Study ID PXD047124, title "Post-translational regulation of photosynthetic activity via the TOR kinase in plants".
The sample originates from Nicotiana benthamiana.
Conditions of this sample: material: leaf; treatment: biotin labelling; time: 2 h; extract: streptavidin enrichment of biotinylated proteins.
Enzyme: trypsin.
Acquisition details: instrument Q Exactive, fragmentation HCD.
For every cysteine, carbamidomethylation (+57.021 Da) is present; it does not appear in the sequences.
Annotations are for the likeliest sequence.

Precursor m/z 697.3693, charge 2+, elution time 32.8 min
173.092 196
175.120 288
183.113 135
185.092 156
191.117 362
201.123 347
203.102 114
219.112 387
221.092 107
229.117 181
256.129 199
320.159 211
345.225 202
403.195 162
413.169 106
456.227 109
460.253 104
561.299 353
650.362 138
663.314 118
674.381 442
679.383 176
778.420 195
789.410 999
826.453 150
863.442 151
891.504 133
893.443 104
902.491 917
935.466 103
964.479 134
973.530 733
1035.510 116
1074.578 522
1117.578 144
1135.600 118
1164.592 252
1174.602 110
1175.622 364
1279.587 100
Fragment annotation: y7 = 789.410 | y8 = 902.491 | y9 = 973.530 | y10 = 1074.578 | y6 = 674.381 | b2 = 219.112 | y11 = 1175.622 | a2 = 191.117 | y5 = 561.299 | int LD-CO = 201.123 | y1 = 175.120 | b3 = 320.159 | y3 = 345.225 | int AT = 173.092 | int LD = 229.117 | b4-H2O = 403.195 | int TT-H2O = 185.092 | int TT = 203.102 | y4 = 460.253
Likeliest peptide: FATTALDITDVAR
Probability correct: 0.99
Runners-up: none
Mods: none; Calculated monoisotopic mass: 1392.7249 Da; Mass error: -0.6 ppm; Bonds covered: 10 of 12; Stretches of unproven order: F1-A2, V11-A12